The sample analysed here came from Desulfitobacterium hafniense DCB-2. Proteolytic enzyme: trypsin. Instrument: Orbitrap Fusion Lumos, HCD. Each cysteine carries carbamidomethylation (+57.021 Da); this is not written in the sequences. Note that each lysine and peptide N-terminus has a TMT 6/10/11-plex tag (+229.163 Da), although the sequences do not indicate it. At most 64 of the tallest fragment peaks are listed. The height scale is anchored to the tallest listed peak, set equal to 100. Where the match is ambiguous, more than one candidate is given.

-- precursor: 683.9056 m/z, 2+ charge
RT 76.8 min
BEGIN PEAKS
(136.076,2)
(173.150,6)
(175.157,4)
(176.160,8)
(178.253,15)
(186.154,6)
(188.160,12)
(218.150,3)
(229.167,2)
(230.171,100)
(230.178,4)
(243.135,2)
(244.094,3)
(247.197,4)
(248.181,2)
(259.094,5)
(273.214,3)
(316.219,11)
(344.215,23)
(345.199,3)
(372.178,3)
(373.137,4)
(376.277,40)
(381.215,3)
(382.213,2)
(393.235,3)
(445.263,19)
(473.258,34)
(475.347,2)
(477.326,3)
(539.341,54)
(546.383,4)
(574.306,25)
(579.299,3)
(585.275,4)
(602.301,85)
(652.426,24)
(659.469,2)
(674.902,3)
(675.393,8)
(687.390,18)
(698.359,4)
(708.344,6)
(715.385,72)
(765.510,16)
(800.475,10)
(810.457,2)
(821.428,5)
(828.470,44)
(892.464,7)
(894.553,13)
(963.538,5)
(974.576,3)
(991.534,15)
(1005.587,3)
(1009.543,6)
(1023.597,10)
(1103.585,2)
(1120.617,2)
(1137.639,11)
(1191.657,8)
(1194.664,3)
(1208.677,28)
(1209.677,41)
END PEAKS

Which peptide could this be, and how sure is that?
NEELIYK
P(correct): 99%

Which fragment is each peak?
136.076 (imm(Y)), 230.171 (intact tag), 243.135 (EL internal), 259.094 (EE internal), 316.219 (a(1)), 344.215 (b(1)), 372.178 (EEL internal), 376.277 (y(1)), 445.263 (a(2)), 473.258 (b(2)), 539.341 (y(2)), 574.306 (a(3)), 585.275 (b(3)-NH3), 602.301 (b(3)), 652.426 (y(3)), 674.902 (p-H2O²⁺), 675.393 (p-NH3²⁺), 687.390 (a(4)), 698.359 (b(4)-NH3), 715.385 (b(4)), 765.510 (y(4)), 800.475 (a(5)), 810.457 (b(5)-H2O), 828.470 (b(5)), 894.553 (y(5)), 963.538 (a(6)), 991.534 (b(6)), 1005.587 (y(6)-H2O), 1023.597 (y(6))